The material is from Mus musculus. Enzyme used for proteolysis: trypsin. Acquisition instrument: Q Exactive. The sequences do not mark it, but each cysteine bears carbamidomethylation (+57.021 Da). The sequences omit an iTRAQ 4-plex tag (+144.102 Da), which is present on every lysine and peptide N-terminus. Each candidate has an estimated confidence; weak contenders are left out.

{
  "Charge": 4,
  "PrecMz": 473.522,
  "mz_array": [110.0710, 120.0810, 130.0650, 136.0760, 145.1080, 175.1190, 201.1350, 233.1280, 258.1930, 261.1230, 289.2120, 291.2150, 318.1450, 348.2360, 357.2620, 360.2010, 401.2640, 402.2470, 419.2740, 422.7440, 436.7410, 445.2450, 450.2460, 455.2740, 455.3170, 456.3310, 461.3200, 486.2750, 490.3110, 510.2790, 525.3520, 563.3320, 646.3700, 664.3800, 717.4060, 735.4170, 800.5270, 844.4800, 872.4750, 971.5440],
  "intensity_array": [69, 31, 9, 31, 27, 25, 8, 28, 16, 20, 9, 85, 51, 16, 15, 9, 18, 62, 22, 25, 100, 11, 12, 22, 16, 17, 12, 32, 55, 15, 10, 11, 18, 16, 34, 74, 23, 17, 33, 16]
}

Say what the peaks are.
{"291.2150": "y(1)", "419.2740": "y(2)", "490.3110": "y(3)", "450.2460": "b(3)", "563.3320": "b(4)", "664.3800": "b(5)", "735.4170": "b(6)", "872.4750": "b(7)", "436.7410": "b(7)++", "971.5440": "b(8)", "486.2750": "b(8)++", "401.2640": "y(2)-H2O", "402.2470": "y(2)-NH3", "646.3700": "b(5)-H2O", "717.4060": "b(6)-H2O", "844.4800": "a(7)", "233.1280": "int. PY-CO", "261.1230": "int. PY", "318.1450": "int. PYG", "110.0710": "imm H", "120.0810": "imm F", "136.0760": "imm Y", "145.1080": "whole tag"}

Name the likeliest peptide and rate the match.
- FGTITAHVPYGIAQK, confident, 99%

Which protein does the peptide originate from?
Cytosolic 5'-nucleotidase 1B (Nt5c1b, Q91YE9), residues 557 to 571.

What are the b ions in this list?
b3, b4, b5, b6, b7 and b8.

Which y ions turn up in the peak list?
y1, y2 and y3.

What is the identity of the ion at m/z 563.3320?
What appears at m/z 563.3320 is b(4), namely the first 4 residues (FGTI), charge 1+.